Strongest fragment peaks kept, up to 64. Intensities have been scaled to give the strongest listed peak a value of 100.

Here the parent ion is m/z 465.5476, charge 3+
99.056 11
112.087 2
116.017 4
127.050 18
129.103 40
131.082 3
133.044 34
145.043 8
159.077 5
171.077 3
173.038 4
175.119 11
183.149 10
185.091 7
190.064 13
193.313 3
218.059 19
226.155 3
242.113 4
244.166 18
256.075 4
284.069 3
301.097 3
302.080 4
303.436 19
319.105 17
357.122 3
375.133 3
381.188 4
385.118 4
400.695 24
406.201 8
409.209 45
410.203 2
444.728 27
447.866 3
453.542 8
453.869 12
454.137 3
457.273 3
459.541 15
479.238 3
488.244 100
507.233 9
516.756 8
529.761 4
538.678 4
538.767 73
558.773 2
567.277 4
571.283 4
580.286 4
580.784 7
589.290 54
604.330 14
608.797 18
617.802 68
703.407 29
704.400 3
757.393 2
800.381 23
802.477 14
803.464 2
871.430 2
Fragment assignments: {"y1": 175.12, "y4": 507.23, "y7^2": 409.21, "y8^2": 444.73, "y9^2": 488.24, "y10^2": 538.77, "y11^2": 589.29, "y12^2": 617.80, "b2": 218.06, "b3": 319.11, "y7-NH3": 800.38, "y7-NH3^2": 400.70, "y9-H2O^2": 479.24, "y10-H2O^2": 529.76, "y11-H2O^2": 580.29, "y12-H2O^2": 608.80, "b3-H2O": 301.10, "a1": 133.04, "a2": 190.06, "parent-H2O^3": 459.54, "GT-CO internal": 131.08, "GT internal": 159.08, "imm(R-NH3)": 112.09}
Proposed sequence: C(+57.02)GTTSAPGRATC(+57.02)R
Assignment confidence: 99%
PTMs: carbamidomethylation on C1 and carbamidomethylation on C12; Chemical formula: C52H91N21O20S2; Intensity explained: 65%; Bonds covered: 8 of 12; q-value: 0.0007; Observed mass: 1393.621 Da; Residues whose order the peaks leave open: P7-R9, A10-C12

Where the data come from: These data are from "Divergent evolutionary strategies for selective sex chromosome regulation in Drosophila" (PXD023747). In terms of species, the sample is from Drosophila virilis. Conditions of this sample: treatment: FLAG pull-down of MSL2vir-FLAG; extract: anti-FLAG affinity purification, on-bead tryptic digest. Digestion of the proteins employed trypsin. Setup: Q Exactive HF, HCD.